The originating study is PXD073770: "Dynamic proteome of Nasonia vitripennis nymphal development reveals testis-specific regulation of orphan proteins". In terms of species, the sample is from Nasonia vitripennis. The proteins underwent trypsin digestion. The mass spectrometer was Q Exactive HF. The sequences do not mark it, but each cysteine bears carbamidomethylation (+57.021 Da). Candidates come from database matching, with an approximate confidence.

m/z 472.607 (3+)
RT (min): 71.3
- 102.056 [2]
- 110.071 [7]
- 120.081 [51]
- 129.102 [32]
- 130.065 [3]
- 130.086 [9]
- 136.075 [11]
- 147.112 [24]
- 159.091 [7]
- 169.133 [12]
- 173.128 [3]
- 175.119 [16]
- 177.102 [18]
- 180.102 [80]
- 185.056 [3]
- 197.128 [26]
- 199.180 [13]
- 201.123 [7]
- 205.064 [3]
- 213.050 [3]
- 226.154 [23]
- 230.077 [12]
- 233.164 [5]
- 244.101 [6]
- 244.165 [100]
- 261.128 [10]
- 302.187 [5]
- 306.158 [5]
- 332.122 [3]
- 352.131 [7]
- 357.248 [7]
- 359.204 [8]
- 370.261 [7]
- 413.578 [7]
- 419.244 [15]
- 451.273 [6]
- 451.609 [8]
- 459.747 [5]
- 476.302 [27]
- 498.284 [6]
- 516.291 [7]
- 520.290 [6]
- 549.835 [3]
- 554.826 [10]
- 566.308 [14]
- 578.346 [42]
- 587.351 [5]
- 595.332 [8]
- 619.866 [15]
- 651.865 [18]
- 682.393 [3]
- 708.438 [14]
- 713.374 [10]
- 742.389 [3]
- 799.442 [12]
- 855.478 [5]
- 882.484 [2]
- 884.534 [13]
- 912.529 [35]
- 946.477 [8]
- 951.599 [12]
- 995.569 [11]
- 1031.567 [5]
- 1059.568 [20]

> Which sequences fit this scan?
LM[+15.9949]GFPDRLLLPK - 0.99

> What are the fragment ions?
244.17 [y2+], 120.08 [immonium F], 578.35 [y10++], 129.10 [y1-H2O+], 476.30 [y8++], 197.13 [b2-CH4SO+], 147.11 [y1+], 226.15 [y2-H2O+], 1059.57 [b9+], 651.87 [y11++], 619.87 [y11-CH4SO++], 708.44 [int(PDRLLL)], 951.60 [y8+], 995.57 [b9-CH4SO+], 261.13 [b2+], 130.09 [y1-NH3+], 451.61 [precursor-CH4SO+++ M+1], 946.48 [b8+], 357.25 [y3+], 352.13 [int(M[+15.9949]GF)], 370.26 [y6++], 451.27 [precursor-CH4SO+++], 1031.57 [a9+], 549.84 [y9++], 882.48 [b8-CH4SO+]

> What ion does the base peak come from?
That peak, m/z 244.165, is y2+: the last 2 residues (PK), charge 1+.

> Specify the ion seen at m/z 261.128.
The signal at m/z 261.128 is annotated b2+: the first 2 residues (LM), charge 1+.